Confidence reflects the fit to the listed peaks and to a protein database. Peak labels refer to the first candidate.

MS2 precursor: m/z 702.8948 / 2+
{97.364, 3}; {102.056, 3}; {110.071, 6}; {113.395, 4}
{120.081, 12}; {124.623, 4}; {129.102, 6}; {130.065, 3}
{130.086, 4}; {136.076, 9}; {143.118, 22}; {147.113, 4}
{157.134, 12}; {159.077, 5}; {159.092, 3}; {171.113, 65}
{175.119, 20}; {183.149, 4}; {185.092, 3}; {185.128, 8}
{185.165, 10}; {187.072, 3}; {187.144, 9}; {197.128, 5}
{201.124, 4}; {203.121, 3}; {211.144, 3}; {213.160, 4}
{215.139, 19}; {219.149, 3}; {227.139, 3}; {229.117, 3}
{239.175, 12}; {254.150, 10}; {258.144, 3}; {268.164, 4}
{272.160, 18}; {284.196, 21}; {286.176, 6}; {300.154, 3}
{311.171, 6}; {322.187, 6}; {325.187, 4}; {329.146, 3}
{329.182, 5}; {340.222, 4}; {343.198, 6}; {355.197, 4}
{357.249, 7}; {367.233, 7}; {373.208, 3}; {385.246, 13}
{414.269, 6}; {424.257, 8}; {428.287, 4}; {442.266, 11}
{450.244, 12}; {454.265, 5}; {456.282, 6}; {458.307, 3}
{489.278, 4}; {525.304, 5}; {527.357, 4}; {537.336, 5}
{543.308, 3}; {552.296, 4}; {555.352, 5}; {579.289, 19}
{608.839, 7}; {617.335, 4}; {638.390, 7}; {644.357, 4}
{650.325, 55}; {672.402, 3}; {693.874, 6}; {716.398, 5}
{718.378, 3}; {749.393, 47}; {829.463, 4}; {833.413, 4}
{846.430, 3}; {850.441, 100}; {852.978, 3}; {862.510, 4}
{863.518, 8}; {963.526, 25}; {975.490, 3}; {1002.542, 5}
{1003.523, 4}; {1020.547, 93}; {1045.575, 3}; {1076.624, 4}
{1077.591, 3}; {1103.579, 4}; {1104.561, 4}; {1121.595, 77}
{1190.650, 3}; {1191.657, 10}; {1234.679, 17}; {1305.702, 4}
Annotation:
y1: 175.119
y2: 322.187
y3: 450.244
y4: 579.289
y5: 650.325
y6: 749.393
y7: 850.441
y8: 963.526
y9: 1020.547
y10: 1121.595
y11: 1234.679
b2: 171.113
b3: 284.196
b4: 385.246
b5: 442.266
b6: 555.352
y7-NH3: 833.413
y9-H2O: 1002.542
y9-NH3: 1003.523
y10-H2O: 1103.579
y10-NH3: 1104.561
y10-H2O++: 552.296
y11-H2O++: 608.839
y12-H2O++: 644.357
b4-H2O: 367.233
b5-H2O: 424.257
b6-H2O: 537.336
b7-H2O: 638.390
a2: 143.118
a4: 357.249
a5: 414.269
a6: 527.357
int(AL-CO): 157.134
int(TG): 159.077
int(AL): 185.128
int(LT-CO): 187.144
int(LT-H2O): 197.128
int(TV): 201.124
int(LT): 215.139
int(LTG-H2O): 254.150
int(ALT-H2O): 268.164
int(LTG): 272.160
int(ALT): 286.176
int(VAE): 300.154
int(AEQ): 329.146
int(ALTG): 343.198
int(TGLT): 373.208
imm. E: 102.056
imm. F: 120.081
Putative IDs:
1. VALTGLTVAEQFR (confidence 99%)
PTMs: none
Elemental formula: C63H105N17O19
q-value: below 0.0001
Precursor neutral mass: 1403.775 Da

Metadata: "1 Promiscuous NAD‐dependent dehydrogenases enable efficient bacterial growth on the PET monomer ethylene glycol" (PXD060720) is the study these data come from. The material is from Paracoccus denitrificans SD1. The sample: material: cells. Protease: trypsin. Instrument: Orbitrap Exploris 480 (fragmentation by HCD).